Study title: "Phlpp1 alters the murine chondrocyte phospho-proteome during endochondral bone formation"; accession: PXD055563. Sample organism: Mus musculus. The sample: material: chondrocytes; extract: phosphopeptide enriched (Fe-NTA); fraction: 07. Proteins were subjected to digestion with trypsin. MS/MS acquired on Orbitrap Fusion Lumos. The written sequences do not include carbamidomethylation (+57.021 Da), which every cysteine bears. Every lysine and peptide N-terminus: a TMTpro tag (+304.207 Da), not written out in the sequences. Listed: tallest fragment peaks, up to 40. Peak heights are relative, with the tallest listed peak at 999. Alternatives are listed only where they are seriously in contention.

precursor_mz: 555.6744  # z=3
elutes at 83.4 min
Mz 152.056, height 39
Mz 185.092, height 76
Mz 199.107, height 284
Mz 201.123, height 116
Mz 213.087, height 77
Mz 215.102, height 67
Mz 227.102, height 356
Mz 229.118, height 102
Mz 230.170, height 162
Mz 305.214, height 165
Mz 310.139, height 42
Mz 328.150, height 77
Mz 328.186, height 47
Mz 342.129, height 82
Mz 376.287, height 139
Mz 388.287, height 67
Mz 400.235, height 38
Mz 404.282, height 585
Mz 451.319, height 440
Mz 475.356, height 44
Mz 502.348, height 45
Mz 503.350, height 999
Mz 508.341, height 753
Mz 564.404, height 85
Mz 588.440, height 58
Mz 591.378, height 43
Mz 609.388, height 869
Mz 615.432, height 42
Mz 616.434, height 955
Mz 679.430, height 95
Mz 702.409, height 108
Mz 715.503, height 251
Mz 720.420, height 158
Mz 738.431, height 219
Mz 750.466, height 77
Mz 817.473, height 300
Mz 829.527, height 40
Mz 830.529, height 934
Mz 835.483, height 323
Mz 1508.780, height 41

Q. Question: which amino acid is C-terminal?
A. The residue is lysine (K).

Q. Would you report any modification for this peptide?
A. No, there is none to report.

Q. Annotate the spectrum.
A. 451.319 y1; 508.341 y2; 609.388 y3; 738.431 y4; 835.483 y5; 404.282 b1; 503.350 b2; 616.434 b3; 715.503 b4; 830.529 b5; 591.378 y3-H2O; 720.420 y4-H2O; 817.473 y5-H2O; 376.287 a1; 475.356 a2; 588.440 a3; 185.092 DP-CO internal; 199.107 PE-CO internal; 213.087 DP internal; 215.102 VD internal; 227.102 PE internal; 310.139 PET-H2O internal; 328.150 PET internal; 328.186 IVD internal; 342.129 DPE internal; 305.214 cleaved tag

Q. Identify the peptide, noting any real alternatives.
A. VVIVDPETGK [secure, 99%]

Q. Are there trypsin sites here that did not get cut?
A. No, none.

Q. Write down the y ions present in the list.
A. y1, y2, y3, y4 and y5.

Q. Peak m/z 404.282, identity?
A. m/z 404.282: b1, the first residue (V), charge 1+.